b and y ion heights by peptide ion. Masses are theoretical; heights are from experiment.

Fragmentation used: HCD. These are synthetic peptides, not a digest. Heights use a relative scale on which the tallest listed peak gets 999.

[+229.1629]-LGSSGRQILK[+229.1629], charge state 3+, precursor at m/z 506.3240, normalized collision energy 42
245.184 -- 20 = y2++,
343.254 -- 230 = b1+,
376.276 -- 999 = y1+,
394.235 -- 370 = b6++,
400.276 -- 150 = b2+,
443.805 -- 20 = y5++,
458.264 -- 80 = b7++,
472.316 -- 20 = y6++,
487.308 -- 260 = b3+,
489.360 -- 949 = y2+,
514.806 -- 60 = b8++,
515.832 -- 30 = y7++,
559.348 -- 50 = y8++,
571.348 -- 90 = b9++,
574.340 -- 220 = b4+,
587.859 -- 260 = y9++,
602.444 -- 310 = y3+,
631.361 -- 210 = b5+,
730.502 -- 170 = y4+,
787.462 -- 70 = b6+,
1141.689 -- 20 = b9+,
1174.711 -- 20 = y9+

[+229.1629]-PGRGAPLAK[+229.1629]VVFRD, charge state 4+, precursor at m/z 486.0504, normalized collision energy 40
134.045 -- 106 = y1+,
270.676 -- 424 = b3++,
290.146 -- 121 = y2+,
299.187 -- 136 = b4++,
334.706 -- 303 = b5++,
383.232 -- 61 = b6++,
384.244 -- 242 = b2+,
425.266 -- 61 = y9+++,
436.284 -- 863 = b9+++,
437.214 -- 182 = y3+,
439.774 -- 303 = b7++,
469.306 -- 878 = b10+++,
475.293 -- 182 = b8++,
496.808 -- 136 = y6++,
502.329 -- 515 = b11+++,
532.327 -- 681 = y7++,
536.283 -- 257 = y4+,
551.352 -- 333 = b12+++,
588.869 -- 500 = y8++,
635.351 -- 272 = y5+,
637.395 -- 999 = y9++,
653.922 -- 106 = b9++,
668.404 -- 61 = b5+,
672.914 -- 91 = y10++,
701.424 -- 272 = y11++,
703.456 -- 76 = b10++

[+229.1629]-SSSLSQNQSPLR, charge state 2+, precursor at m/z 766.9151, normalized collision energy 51
175.119 -- 999 = y1+,
288.203 -- 40 = y2+,
317.202 -- 370 = b1+,
385.256 -- 190 = y3+,
404.234 -- 310 = b2+,
472.288 -- 110 = y4+,
491.266 -- 879 = b3+,
604.350 -- 430 = b4+,
691.382 -- 260 = b5+,
714.389 -- 50 = y6+,
819.441 -- 100 = b6+,
933.484 -- 50 = b7+

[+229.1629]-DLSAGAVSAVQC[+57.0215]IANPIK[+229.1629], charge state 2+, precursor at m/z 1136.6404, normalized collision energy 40
345.197 -- 709 = b1+,
376.276 -- 789 = y1+,
458.281 -- 320 = b2+,
489.360 -- 90 = y2+,
545.313 -- 480 = b3+,
586.413 -- 999 = y3+,
616.350 -- 290 = b4+,
673.372 -- 619 = b5+,
700.456 -- 270 = y4+,
744.409 -- 909 = b6+,
771.493 -- 200 = y5+,
843.477 -- 500 = b7+,
884.577 -- 60 = y6+,
930.509 -- 410 = b8+,
1001.547 -- 360 = b9+,
1044.607 -- 60 = y7+,
1100.615 -- 300 = b10+,
1172.666 -- 50 = y8+,
1228.673 -- 150 = b11+,
1271.734 -- 30 = y9+,
1342.771 -- 20 = y10+,
1388.704 -- 90 = b12+,
1429.803 -- 30 = y11+,
1501.788 -- 30 = b13+,
1572.825 -- 40 = b14+,
1686.868 -- 40 = b15+

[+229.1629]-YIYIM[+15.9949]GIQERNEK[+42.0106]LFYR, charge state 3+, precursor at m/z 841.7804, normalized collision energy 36
175.119 -- 859 = y1+,
243.129 -- 40 = y3++,
338.182 -- 220 = y2+,
393.234 -- 969 = b1+,
485.251 -- 280 = y3+,
506.318 -- 979 = b2+,
584.317 -- 370 = y8++,
598.335 -- 270 = y4+,
669.381 -- 999 = b3+,
712.868 -- 70 = y10++,
768.440 -- 529 = y5+,
782.465 -- 659 = b4+,
797.920 -- 280 = y12++,
878.451 -- 80 = b12++,
897.483 -- 150 = y6+,
963.503 -- 90 = b13++,
986.522 -- 120 = b6+,
1011.526 -- 400 = y7+,
1167.627 -- 100 = y8+

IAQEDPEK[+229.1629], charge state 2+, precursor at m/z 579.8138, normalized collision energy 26
185.128 -- 90 = b2+,
313.187 -- 210 = b3+,
359.203 -- 30 = y4++,
376.276 -- 90 = y1+,
442.230 -- 90 = b4+,
487.753 -- 180 = y6++,
505.318 -- 30 = y2+,
523.272 -- 60 = y7++,
557.257 -- 230 = b5+,
602.371 -- 999 = y3+,
717.398 -- 270 = y4+,
846.441 -- 260 = y5+,
974.499 -- 30 = y6+

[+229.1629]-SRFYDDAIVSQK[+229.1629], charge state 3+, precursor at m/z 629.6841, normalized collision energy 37
237.155 -- 50 = b2++,
376.276 -- 380 = y1+,
392.221 -- 30 = b4++,
449.735 -- 430 = b5++,
473.303 -- 20 = b2+,
504.334 -- 190 = y2+,
507.248 -- 999 = b6++,
542.767 -- 470 = b7++,
591.366 -- 789 = y3+,
599.309 -- 430 = b8++,
648.843 -- 170 = b9++,
690.435 -- 440 = y4+,
692.359 -- 20 = b10++,
803.519 -- 60 = y5+,
874.556 -- 150 = y6+,
898.462 -- 40 = b5+,
989.583 -- 100 = y7+,
1013.489 -- 150 = b6+,
1084.526 -- 160 = b7+,
1197.610 -- 100 = b8+,
1296.679 -- 20 = b9+

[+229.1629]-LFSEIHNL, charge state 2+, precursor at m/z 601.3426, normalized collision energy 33
132.102 -- 10 = y1+,
246.145 -- 110 = y2+,
343.254 -- 100 = b1+,
383.204 -- 270 = y3+,
478.774 -- 689 = b6++,
490.323 -- 40 = b2+,
496.288 -- 50 = y4+,
535.795 -- 509 = b7++,
577.355 -- 50 = b3+,
706.397 -- 769 = b4+,
819.481 -- 999 = b5+,
956.540 -- 80 = b6+

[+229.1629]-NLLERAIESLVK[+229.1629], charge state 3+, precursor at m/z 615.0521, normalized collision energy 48
344.213 -- 599 = b1+,
376.276 -- 999 = y1+,
428.266 -- 320 = b5++,
457.297 -- 719 = b2+,
463.785 -- 70 = b6++,
475.344 -- 569 = y2+,
520.327 -- 70 = b7++,
570.381 -- 579 = b3+,
572.866 -- 90 = y8++,
584.848 -- 210 = b8++,
588.428 -- 200 = y3+,
628.364 -- 270 = b9++,
637.388 -- 30 = y9++,
675.460 -- 350 = y4+,
684.906 -- 110 = b10++,
693.930 -- 40 = y10++,
699.424 -- 300 = b4+,
734.440 -- 40 = b11++,
750.472 -- 30 = y11++,
804.503 -- 190 = y5+,
855.525 -- 30 = b5+,
917.587 -- 70 = y6+,
988.624 -- 80 = y7+,
1168.689 -- 40 = b8+,
1255.721 -- 40 = b9+,
1368.805 -- 30 = b10+

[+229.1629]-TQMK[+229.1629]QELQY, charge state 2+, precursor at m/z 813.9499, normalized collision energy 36
182.081 -- 20 = y1+,
310.140 -- 20 = y2+,
331.218 -- 130 = b1+,
459.276 -- 150 = b2+,
474.291 -- 120 = b4++,
538.320 -- 190 = b5++,
590.317 -- 110 = b3+,
602.842 -- 999 = b6++,
659.384 -- 440 = b7++,
723.413 -- 430 = b8++,
947.575 -- 70 = b4+,
1037.583 -- 90 = y6+,
1075.633 -- 40 = b5+,
1168.623 -- 80 = y7+,
1204.676 -- 110 = b6+,
1296.682 -- 60 = y8+,
1317.760 -- 40 = b7+